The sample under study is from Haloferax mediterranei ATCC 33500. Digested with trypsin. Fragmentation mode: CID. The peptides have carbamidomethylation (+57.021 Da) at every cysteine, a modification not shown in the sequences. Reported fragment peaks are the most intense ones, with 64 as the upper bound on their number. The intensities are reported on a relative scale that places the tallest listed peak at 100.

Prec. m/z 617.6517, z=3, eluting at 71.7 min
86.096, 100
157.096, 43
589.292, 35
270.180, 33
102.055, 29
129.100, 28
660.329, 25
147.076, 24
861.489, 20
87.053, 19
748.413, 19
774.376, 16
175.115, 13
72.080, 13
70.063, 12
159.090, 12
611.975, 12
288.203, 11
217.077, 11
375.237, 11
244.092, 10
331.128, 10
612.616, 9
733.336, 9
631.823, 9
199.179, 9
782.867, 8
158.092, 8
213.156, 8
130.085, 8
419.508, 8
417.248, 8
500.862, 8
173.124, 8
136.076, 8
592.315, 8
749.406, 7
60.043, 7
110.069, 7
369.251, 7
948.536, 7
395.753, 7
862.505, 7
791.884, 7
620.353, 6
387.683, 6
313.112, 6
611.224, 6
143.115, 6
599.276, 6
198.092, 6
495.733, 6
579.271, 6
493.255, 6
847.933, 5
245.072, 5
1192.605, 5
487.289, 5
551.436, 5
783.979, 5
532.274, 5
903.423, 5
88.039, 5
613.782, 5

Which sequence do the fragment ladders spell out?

Taking the precursor at m/z 617.6517 with its charge of 3+, we get a neutral mass of 1849.933 Da.

Take water plus a proton (19.018) as the start and read the y series from the C-terminus:
y2 288.203: +269.185 = a mass that would fit L/I + R
y3 417.248: +129.045 = E
y4 532.274: +115.026 = D
y5 589.292: +57.018 = G
y6 660.329: +71.037 = A
y7 774.376: +114.047 = N
y8 903.423: +129.047 = E
Delta mass, final y ion to intact peptide (MH+): 947.52 = unidentified residues

b ladder (N-terminus first), start = proton (1.007):
b(n) 157.096: +156.089 = a mass that would fit R, or G + V
b(n) 270.180: +113.084 = L/I
b(n) 369.251: +99.071 = V
b(n) 620.353: +251.102 = a mass that would fit H + N
b(n) 748.413: +128.060 = a mass that would fit Q, or A + G
b(n) 861.489: +113.076 = L/I
b(n) 948.536: +87.047 = S

Result: (156.089 Da)LV(251.102 Da)(128.060 Da)LSENAGDE(269.185 Da), incomplete where a mass is shown. L stands for leucine or isoleucine, which have the same mass.

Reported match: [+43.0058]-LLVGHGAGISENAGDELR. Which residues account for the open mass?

Gap 156.089 -> [+43.0058]-L (156.090)
Gap 251.102 -> GHG (251.102)
Gap 128.060 -> AG (128.059)
Gap 269.185 -> LR (269.185)
Calculated mass 1849.928 Da; observed 1849.933 Da.

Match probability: 90%
Ions assigned: imm. V (72.08); imm. L/I (86.10); imm. D (88.04); imm. E (102.06); imm. H (110.07); a1 (129.10); b1 (157.10); y1-NH3 (158.09); int. EN (244.09); b2 (270.18); y2 (288.20); int. SEN-H2O (313.11); int. SEN (331.13); b3 (369.25); y7²⁺ (387.68); y3 (417.25); y9²⁺ (495.73); y4 (532.27); y5 (589.29); prec-NH3³⁺ (611.98); b6 (620.35); b13²⁺ (631.82); y6 (660.33); y15-NH3²⁺ (733.34); b8 (748.41); y7 (774.38); y16-NH3²⁺ (782.87); y17²⁺ (847.93); b9 (861.49); y8 (903.42); b10 (948.54)